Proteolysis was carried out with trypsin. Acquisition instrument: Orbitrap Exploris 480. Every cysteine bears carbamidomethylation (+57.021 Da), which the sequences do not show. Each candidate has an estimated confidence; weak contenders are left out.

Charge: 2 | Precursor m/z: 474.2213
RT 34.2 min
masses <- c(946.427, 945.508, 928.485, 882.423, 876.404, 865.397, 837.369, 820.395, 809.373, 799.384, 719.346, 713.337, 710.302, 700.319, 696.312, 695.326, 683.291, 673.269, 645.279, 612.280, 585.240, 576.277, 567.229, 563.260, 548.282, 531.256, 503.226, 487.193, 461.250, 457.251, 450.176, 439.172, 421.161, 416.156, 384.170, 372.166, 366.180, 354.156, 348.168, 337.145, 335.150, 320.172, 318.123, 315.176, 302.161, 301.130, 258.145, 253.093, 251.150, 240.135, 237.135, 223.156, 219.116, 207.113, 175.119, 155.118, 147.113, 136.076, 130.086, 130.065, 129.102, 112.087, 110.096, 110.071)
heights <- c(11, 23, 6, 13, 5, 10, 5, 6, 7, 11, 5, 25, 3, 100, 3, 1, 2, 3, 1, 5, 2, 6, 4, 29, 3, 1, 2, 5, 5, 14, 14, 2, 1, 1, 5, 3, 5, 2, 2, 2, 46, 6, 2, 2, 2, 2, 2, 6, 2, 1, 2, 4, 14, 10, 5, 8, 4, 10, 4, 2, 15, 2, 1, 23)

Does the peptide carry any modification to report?
No, there is none to report.

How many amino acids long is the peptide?
7 residues.

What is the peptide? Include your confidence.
{"AYHDWQK": 0.99}

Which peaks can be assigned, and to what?
- y(1), 147.11
- y(3), 461.25
- y(4), 576.28
- y(5), 713.34
- y(6), 876.40
- b(3), 372.17
- b(4), 487.19
- b(5), 673.27
- y(1)-H2O, 129.10
- y(1)-NH3, 130.09
- y(2)-NH3, 258.15
- y(5)-H2O, 695.33
- y(5)-NH3, 696.31
- y(5)-H2O++, 348.17
- b(3)-H2O, 354.16
- a(2), 207.11
- a(5), 645.28
- int. YHD, 416.16
- int. HDW, 439.17
- int. HDWQ, 567.23
- imm H, 110.07
- imm Y, 136.08
Likely interfering peptide: M(ox)VHIDCR (2+), giving y(1) 175.12, y(2) 335.15, b(3) 384.17, y(3) 450.18, y(4) 563.26, b(5) 612.28, y(5) 700.32, y(6) 799.38